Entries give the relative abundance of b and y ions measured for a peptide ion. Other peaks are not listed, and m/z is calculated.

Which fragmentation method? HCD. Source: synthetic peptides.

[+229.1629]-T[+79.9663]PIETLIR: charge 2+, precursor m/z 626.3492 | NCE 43
<p m="175.119" h="100"/> [y1]
<p m="288.203" h="12"/> [y2]
<p m="401.287" h="11"/> [y3]
<p m="411.184" h="26"/> [b1]
<p m="502.335" h="44"/> [y4]
<p m="621.321" h="4"/> [b3]
<p m="631.377" h="26"/> [y5]
<p m="744.461" h="26"/> [y6]
<p m="841.514" h="72"/> [y7]

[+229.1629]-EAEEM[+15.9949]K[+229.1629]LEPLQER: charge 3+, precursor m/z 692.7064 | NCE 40
<p m="175.119" h="80"/> [y1]
<p m="304.162" h="9"/> [y2]
<p m="359.213" h="44"/> [b1]
<p m="430.250" h="20"/> [b2]
<p m="432.220" h="8"/> [y3]
<p m="545.304" h="4"/> [y4]
<p m="559.292" h="37"/> [b3]
<p m="596.818" h="10"/> [b6++]
<p m="621.374" h="36"/> [y8++]
<p m="642.357" h="100"/> [y5]
<p m="653.360" h="6"/> [b7++]
<p m="688.335" h="34"/> [b4]
<p m="694.892" h="1"/> [y9++]
<p m="717.881" h="8"/> [b8++]
<p m="766.408" h="2"/> [b9++]
<p m="771.400" h="25"/> [y6]
<p m="884.484" h="22"/> [y7]
<p m="886.979" h="2"/> [b11++]
<p m="951.500" h="2"/> [b12++]
<p m="1241.741" h="3"/> [y8]

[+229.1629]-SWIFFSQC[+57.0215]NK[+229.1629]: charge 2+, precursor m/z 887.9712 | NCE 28
<p m="317.202" h="57"/> [b1]
<p m="376.276" h="39"/> [y1]
<p m="490.319" h="19"/> [y2]
<p m="503.282" h="64"/> [b2]
<p m="616.366" h="100"/> [b3]
<p m="650.349" h="31"/> [y3]
<p m="763.434" h="49"/> [b4]
<p m="778.408" h="22"/> [y4]
<p m="865.440" h="85"/> [y5]
<p m="910.502" h="45"/> [b5]
<p m="997.534" h="22"/> [b6]
<p m="1012.508" h="53"/> [y6]
<p m="1125.593" h="9"/> [b7]
<p m="1159.577" h="88"/> [y7]
<p m="1272.661" h="30"/> [y8]
<p m="1285.624" h="6"/> [b8]
<p m="1399.667" h="10"/> [b9]
<p m="1458.740" h="17"/> [y9]

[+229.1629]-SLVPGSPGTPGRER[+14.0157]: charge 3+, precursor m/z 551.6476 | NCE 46
<p m="189.135" h="20"/> [y1]
<p m="314.680" h="13"/> [y5++]
<p m="317.202" h="49"/> [b1]
<p m="318.177" h="2"/> [y2]
<p m="365.204" h="1"/> [y6++]
<p m="393.714" h="1"/> [y7++]
<p m="430.286" h="100"/> [b2]
<p m="442.241" h="12"/> [y8++]
<p m="485.757" h="2"/> [y9++]
<p m="514.268" h="9"/> [y10++]
<p m="529.355" h="78"/> [b3]
<p m="562.794" h="11"/> [y11++]
<p m="612.328" h="6"/> [y12++]
<p m="628.353" h="7"/> [y5]
<p m="683.429" h="10"/> [b5]
<p m="770.461" h="4"/> [b6]
<p m="786.422" h="2"/> [y7]
<p m="883.474" h="2"/> [y8]
<p m="1124.581" h="2"/> [y11]

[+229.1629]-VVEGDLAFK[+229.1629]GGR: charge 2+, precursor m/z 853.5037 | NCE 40
<p m="175.119" h="26"/> [y1]
<p m="289.162" h="9"/> [y3]
<p m="329.239" h="100"/> [b1]
<p m="428.307" h="27"/> [b2]
<p m="489.308" h="13"/> [y7++]
<p m="557.350" h="19"/> [b3]
<p m="575.333" h="3"/> [y9++]
<p m="614.371" h="5"/> [b4]
<p m="646.420" h="9"/> [y4]
<p m="709.426" h="8"/> [b9++]
<p m="729.398" h="60"/> [b5]
<p m="793.488" h="8"/> [y5]
<p m="842.482" h="12"/> [b6]
<p m="864.525" h="13"/> [y6]
<p m="913.519" h="18"/> [b7]
<p m="977.609" h="82"/> [y7]
<p m="1060.588" h="9"/> [b8]
<p m="1092.636" h="5"/> [y8]
<p m="1149.658" h="28"/> [y9]
<p m="1278.700" h="22"/> [y10]
<p m="1377.769" h="45"/> [y11]

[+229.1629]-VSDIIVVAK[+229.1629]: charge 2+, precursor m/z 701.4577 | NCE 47
<p m="329.239" h="16"/> [b1]
<p m="376.276" h="19"/> [y1]
<p m="416.271" h="8"/> [b2]
<p m="447.313" h="21"/> [y2]
<p m="531.298" h="100"/> [b3]
<p m="546.381" h="13"/> [y3]
<p m="644.382" h="37"/> [b4]
<p m="645.450" h="9"/> [y4]
<p m="757.466" h="28"/> [b5]
<p m="758.534" h="3"/> [y5]
<p m="856.534" h="11"/> [b6]
<p m="955.603" h="2"/> [b7]

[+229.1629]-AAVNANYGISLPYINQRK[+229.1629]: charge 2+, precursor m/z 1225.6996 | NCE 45
<p m="301.207" h="94"/> [b1]
<p m="372.244" h="100"/> [b2]
<p m="376.276" h="29"/> [y1]
<p m="471.313" h="37"/> [b3]
<p m="532.377" h="3"/> [y2]
<p m="585.356" h="44"/> [b4]
<p m="656.393" h="14"/> [b5]
<p m="660.435" h="3"/> [y3]
<p m="770.436" h="18"/> [b6]
<p m="774.478" h="4"/> [y4]
<p m="887.562" h="2"/> [y5]
<p m="933.499" h="5"/> [b7]
<p m="990.521" h="13"/> [b8]
<p m="1147.678" h="10"/> [y7]
<p m="1190.637" h="4"/> [b10]
<p m="1260.763" h="2"/> [y8]
<p m="1347.795" h="3"/> [y9]

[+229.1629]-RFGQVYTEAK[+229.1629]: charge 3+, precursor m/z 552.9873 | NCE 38
<p m="193.639" h="9"/> [b1++]
<p m="295.684" h="15"/> [b3++]
<p m="339.205" h="3"/> [y4++]
<p m="359.714" h="37"/> [b4++]
<p m="376.276" h="90"/> [y1]
<p m="386.271" h="8"/> [b1]
<p m="409.248" h="39"/> [b5++]
<p m="447.313" h="100"/> [y2]
<p m="490.779" h="47"/> [b6++]
<p m="541.303" h="26"/> [b7++]
<p m="576.355" h="67"/> [y3]
<p m="590.361" h="16"/> [b3]
<p m="605.825" h="39"/> [b8++]
<p m="641.343" h="16"/> [b9++]
<p m="677.403" h="99"/> [y4]
<p m="718.420" h="24"/> [b4]
<p m="817.488" h="23"/> [b5]
<p m="840.466" h="41"/> [y5]
<p m="980.552" h="10"/> [b6]
<p m="1210.642" h="5"/> [b8]